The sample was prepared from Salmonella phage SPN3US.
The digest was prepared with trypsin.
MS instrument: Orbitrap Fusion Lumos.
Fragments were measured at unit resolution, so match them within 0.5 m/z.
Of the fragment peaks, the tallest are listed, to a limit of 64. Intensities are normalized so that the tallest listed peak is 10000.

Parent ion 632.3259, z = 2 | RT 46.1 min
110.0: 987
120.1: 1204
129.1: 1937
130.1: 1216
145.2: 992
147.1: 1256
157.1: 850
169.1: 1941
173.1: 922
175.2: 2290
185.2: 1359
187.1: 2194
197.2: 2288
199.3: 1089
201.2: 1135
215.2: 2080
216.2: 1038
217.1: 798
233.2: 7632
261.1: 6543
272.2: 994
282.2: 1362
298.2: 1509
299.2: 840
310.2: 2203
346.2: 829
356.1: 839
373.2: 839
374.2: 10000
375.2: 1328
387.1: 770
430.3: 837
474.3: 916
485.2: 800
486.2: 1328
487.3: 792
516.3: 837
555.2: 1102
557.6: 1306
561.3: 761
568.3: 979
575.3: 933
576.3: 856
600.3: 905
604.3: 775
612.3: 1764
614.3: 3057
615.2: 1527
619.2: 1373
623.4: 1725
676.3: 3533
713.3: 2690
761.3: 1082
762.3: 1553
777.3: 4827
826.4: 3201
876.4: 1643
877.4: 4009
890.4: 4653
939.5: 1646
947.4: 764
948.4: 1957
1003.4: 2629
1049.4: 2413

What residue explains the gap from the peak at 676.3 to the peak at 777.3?
Measured gap 101.0 versus residue mass 101.0: a match to threonine (T).

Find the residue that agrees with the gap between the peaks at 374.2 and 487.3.
Measured gap 113.1 versus residue mass 113.1: a match to leucine or isoleucine (L/I).

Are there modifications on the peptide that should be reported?
The answer is yes: oxidation on M1 and oxidation on M9.

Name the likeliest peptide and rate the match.
M(+15.99)LIITGPNM(+15.99)GGK
Confidence: 99%

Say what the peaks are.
{"129.1": "y(1)-H2O", "147.1": "y(1)", "233.2": "a(2)", "261.1": "y(3) or b(2)", "310.2": "y(6)++", "346.2": "a(3)", "356.1": "b(3)-H2O", "374.2": "b(3)", "375.2": "b(3) M+1", "487.3": "b(4)", "619.2": "y(6)", "623.4": "precursor-H2O++", "676.3": "y(7)", "777.3": "y(8)", "890.4": "y(9)", "1003.4": "b(9) or y(10)"}

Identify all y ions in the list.
y1, y6, y7, y8 and y9.

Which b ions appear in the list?
b3 and b4.

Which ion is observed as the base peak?
The identity of the m/z 374.2 peak is b(3): the first 3 residues (MLI), charge 1+.